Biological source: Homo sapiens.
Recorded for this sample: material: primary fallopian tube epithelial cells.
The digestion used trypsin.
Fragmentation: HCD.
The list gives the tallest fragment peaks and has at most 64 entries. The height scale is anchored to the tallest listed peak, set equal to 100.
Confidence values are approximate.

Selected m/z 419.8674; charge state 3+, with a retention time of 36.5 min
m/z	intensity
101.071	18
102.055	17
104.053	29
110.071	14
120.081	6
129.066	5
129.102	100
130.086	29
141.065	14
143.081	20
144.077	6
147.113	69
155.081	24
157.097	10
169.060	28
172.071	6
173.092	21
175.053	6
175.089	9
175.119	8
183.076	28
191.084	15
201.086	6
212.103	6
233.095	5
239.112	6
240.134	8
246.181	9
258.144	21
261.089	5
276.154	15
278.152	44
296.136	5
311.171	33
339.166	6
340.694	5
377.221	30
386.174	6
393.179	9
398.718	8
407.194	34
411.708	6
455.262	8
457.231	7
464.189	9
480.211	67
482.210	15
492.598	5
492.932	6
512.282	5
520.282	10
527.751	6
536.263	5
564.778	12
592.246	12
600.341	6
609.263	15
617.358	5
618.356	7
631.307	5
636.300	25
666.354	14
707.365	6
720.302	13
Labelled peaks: y1 (147.113), y2 (276.154), y3 (407.194), y4 (520.282), y7^2 (457.231), y9^2 (536.263), y10^2 (564.778), y1-H2O (129.102), y1-NH3 (130.086), y2-H2O (258.144), y5-NH3 (631.307), y9-NH3^2 (527.751), b2-H2O (169.060), b5-H2O (464.189), b6-H2O (592.246), b7-H2O (720.302), a1 (102.055), internal-GTH (296.136), imm Q (101.071), imm M (104.053), imm H (110.071)
Rank 1: EGGTHQQLMEK
Conf.: 99%
Modifications: none
Elemental formula: C51H84N16O19S
Intensity explained: 45%
From protein: Antigen peptide transporter 1 (TAP1, Q03518)
Observed mass: 1256.580 Da